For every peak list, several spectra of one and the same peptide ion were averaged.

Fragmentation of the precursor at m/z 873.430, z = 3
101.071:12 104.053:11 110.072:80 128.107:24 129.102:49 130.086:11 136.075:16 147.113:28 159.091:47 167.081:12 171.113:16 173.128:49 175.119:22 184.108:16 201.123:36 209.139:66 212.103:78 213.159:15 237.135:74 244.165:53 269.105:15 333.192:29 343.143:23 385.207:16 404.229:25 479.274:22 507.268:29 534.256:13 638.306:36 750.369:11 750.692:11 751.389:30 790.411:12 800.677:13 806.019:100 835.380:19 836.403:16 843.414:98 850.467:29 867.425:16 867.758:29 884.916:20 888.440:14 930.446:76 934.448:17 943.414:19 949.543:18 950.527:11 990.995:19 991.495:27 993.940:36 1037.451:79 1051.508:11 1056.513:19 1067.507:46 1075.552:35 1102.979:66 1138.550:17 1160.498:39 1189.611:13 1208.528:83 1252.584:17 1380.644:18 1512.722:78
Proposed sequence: LGAQHMLVVSAMGANAHSPFFYNR (99%)
Elemental formula: C117H176N34O31S2
Theoretical neutral mass: 2617.2682 Da
Intensity explained: 38%
Bond coverage: 13 of 23
Order not fixed by the main ion series: L1-G2, A3-H5, S10-M12, G13-A14, P19-N23
Marked peaks:
m/z 175.119: y_1 +R
m/z 843.414: y_6
m/z 930.446: y_7 +S
m/z 1067.507: y_8 +H
m/z 534.256: y_8²⁺
m/z 1138.550: y_9 +A
m/z 1252.584: y_10 +N
m/z 1380.644: y_12 +GA
m/z 835.380: y_15²⁺ +SAM
m/z 884.916: y_16²⁺ +V
m/z 934.448: y_17²⁺ +V
m/z 990.995: y_18²⁺ +L
m/z 1056.513: y_19²⁺ +M
m/z 171.113: b_2 +LG
m/z 507.268: b_5 +AQH
m/z 638.306: b_6 +M
m/z 751.389: b_7 +L
m/z 850.467: b_8 +V
m/z 888.440: b_18²⁺
m/z 836.403: b_17-NH3²⁺
m/z 479.274: a_5
m/z 867.425: precursor-H2O³⁺
m/z 867.758: precursor-NH3³⁺
m/z 101.071: Q immonium
m/z 104.053: M immonium
m/z 110.072: H immonium
m/z 136.075: Y immonium
m/z 991.495: y_18²⁺ 13C

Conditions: The specimen is from Escherichia coli. Ions fragmented via HCD.